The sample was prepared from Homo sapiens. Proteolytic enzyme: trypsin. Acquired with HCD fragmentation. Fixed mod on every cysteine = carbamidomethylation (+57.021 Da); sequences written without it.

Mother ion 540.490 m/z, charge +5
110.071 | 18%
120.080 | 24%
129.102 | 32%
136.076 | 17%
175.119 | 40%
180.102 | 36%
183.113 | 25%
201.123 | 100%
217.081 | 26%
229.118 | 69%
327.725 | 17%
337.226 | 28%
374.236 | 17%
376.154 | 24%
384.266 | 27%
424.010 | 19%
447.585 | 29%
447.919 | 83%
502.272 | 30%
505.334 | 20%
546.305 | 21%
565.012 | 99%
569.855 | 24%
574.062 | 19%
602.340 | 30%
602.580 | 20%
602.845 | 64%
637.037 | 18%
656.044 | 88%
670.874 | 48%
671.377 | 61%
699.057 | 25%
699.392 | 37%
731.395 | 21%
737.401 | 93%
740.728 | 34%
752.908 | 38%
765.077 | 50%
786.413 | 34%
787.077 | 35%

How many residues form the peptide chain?
Residues: 23.

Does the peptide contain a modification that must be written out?
Yes. To report: oxidation on M4.

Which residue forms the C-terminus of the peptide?
R, arginine.

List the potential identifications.
LDLM(+15.99)DEGTDARDVLENKLLPLRR
How sure: confident, 99%

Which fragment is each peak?
y1 (175.119) | a2 (201.123) | internal-TD (217.081) | b2 (229.118) | y5^2 (327.725) | y8^3 (337.226) | internal-DLM(+15.99) (376.154) | y6^2 (384.266) | y8^2 (505.334) | y14^3 (565.012) | y9^2 (569.855) | y16^3 (637.037) | y17^3 (656.044) | y18^3 (699.057) | y18^3 13C (699.392) | y19^3 (737.401) | y20^3 (786.413)

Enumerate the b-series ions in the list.
b2.

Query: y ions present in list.
y1, y5, y6, y8, y9, y14, y16, y17, y18, y19 and y20.